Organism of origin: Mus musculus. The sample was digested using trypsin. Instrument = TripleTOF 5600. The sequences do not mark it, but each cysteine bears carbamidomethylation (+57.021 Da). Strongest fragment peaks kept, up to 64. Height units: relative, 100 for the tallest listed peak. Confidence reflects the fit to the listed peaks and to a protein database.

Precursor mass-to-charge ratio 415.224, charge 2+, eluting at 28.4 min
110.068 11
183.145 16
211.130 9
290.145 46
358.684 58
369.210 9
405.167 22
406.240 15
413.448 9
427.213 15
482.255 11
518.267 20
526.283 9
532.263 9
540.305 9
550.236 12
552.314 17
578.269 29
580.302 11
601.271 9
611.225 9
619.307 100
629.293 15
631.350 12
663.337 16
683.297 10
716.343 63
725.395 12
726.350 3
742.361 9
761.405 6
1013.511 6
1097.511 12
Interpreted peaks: y2 (290.145), y6²⁺ (358.684), y3 (405.167), y4 (518.267), b5 (540.305), y5 (619.307), y6 (716.343)
Ranking:
1. LPTLDDR, 0.99
Elemental formula: C35H60N10O13; Monoisotopic mass: 828.4341 Da; Stretches of unproven order: D6-R7